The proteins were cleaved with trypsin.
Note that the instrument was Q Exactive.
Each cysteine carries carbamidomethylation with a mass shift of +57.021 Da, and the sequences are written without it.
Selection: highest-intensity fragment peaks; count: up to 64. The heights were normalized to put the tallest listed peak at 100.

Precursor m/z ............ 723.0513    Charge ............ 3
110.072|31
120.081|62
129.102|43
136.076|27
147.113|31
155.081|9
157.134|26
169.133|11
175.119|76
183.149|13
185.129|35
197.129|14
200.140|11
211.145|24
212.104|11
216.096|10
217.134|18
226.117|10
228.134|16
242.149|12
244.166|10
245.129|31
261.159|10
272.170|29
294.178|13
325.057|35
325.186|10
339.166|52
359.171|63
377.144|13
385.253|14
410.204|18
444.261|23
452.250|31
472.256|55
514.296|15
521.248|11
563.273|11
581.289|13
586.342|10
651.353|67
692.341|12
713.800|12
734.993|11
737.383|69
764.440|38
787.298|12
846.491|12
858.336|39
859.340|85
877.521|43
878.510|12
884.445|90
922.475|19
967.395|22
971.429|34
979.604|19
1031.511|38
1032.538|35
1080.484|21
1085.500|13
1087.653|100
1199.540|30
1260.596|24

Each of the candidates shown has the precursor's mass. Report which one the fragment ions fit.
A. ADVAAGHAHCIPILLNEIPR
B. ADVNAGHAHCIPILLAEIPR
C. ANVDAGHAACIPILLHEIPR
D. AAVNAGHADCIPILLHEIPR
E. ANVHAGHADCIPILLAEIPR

D fits best. b and y ion matches: 4 for A, 4 for B, 10 for C, 12 for D and 4 for E.

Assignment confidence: 99%
Labelled peaks: 175.119 (y1); 272.170 (y2); 385.253 (y3); 514.296 (y4); 651.353 (y5); 764.440 (y6); 877.521 (y7); 1087.653 (y9); 242.149 (b3); 692.341 (b8); 967.395 (b10); 1080.484 (b11); 339.166 (b4-NH3); 410.204 (b5-NH3); 110.072 (Imm-H)